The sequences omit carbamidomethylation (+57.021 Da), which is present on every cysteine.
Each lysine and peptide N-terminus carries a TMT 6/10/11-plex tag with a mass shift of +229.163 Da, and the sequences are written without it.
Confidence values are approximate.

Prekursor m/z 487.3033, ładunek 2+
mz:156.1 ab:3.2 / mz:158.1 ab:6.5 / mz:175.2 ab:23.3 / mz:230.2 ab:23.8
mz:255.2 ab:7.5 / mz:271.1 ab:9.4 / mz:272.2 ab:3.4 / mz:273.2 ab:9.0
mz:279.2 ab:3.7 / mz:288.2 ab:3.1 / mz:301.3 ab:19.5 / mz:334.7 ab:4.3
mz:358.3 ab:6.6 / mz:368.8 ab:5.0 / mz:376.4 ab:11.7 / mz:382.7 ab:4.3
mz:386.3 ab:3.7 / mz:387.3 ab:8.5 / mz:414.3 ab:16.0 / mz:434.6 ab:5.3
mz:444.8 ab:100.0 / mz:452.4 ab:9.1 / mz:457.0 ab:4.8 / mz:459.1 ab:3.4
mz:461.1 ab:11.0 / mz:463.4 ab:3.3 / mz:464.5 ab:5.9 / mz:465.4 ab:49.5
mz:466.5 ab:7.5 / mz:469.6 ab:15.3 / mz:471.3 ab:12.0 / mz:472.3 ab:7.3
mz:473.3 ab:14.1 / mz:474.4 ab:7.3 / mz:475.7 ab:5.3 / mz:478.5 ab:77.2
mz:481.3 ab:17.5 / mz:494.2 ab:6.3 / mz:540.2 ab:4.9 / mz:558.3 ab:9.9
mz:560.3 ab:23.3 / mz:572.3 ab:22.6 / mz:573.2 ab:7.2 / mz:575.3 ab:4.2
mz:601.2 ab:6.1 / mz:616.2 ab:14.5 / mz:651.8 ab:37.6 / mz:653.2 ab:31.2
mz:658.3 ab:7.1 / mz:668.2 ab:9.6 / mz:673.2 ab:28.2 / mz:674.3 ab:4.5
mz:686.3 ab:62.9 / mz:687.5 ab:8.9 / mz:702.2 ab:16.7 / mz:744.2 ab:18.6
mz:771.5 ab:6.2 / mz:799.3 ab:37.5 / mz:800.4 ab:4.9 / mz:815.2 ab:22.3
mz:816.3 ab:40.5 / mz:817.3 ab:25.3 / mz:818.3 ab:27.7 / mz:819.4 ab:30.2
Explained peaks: y1 +R = 175.2 | y2 +I = 288.2 | y5 +GSQ = 560.3 | y6 +I = 673.2 | b1 +A = 301.3 | b2 +I = 414.3 | b3 +G = 471.3 | b4 +S = 558.3 | b5 +Q = 686.3 | b6 +I = 799.3 | y1-NH3 = 158.1 | y2-NH3 = 271.1 | b4-H2O = 540.2 | a1 = 273.2 | a2 = 386.3 | a6 = 771.5 | parent-H2O 2+ = 478.5 | y6 13C = 674.3 | b5 13C = 687.5 | b6 13C = 800.4
Assignment: AIGSQIR
How sure: high, 95%
Competing matches: none found
Mods: only the fixed ones; Theoretical neutral mass: 972.5919 Da; Matched intensity: 35%; Bond coverage: 6 of 6; Precursor neutral mass: 972.592 Da; Order not shown by the fragments: none

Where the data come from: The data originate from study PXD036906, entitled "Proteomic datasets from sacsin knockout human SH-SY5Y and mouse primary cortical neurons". The sample is from Mus musculus. The proteins had been digested by trypsin. These are CID spectra. Low-resolution MS/MS; allow 0.5 m/z on fragment masses.